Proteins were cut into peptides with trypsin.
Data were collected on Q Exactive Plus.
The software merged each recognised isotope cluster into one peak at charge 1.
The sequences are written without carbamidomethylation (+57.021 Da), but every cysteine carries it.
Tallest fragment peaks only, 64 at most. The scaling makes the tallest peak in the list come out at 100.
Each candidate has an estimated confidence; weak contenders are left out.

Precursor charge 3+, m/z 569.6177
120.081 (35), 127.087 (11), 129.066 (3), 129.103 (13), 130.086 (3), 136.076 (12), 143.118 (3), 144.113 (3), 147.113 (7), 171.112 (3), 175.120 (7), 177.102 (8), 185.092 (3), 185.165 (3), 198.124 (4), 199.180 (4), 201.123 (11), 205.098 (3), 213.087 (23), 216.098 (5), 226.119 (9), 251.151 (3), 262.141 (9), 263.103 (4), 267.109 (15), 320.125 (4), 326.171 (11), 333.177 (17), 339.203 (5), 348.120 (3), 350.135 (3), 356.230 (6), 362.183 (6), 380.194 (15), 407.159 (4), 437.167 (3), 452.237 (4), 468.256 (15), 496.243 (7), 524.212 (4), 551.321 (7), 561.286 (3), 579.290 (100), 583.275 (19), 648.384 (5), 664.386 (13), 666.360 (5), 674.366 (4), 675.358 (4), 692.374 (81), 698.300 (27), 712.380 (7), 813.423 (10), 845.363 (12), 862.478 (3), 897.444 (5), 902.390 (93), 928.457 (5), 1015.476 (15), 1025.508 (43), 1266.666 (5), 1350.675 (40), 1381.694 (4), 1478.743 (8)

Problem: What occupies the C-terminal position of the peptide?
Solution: Lysine [K].

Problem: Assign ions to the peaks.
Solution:
  120.081 immonium F
  129.103 y(1)-H2O
  130.086 y(1)-NH3
  136.076 immonium Y
  143.118 int(LG-CO)
  147.113 y(1)
  171.112 int(LG)
  177.102 int(GF-CO)
  205.098 int(GF)
  226.119 b(4)++
  262.141 y(2)
  263.103 int(FD)
  267.109 b(2)
  320.125 int(GFD)
  333.177 y(3)
  350.135 int(FDS)
  362.183 b(3)-H2O
  380.194 b(3)
  407.159 int(GFDS)
  437.167 int(DSYA)
  496.243 y(4)
  579.290 b(5)
  583.275 y(5)
  674.366 b(6)-H2O
  692.374 b(6)
  698.300 y(6)
  845.363 y(7)
  862.478 b(8)
  902.390 y(8)
  1015.476 y(9)

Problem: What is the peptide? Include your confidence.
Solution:
1. HELAQLLGFDSYADK 99%

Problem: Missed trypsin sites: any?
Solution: There are none.

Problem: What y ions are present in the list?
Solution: y1, y2, y3, y4, y5, y6, y7, y8 and y9.

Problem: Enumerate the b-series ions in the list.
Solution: b2, b3, b4, b5, b6 and b8.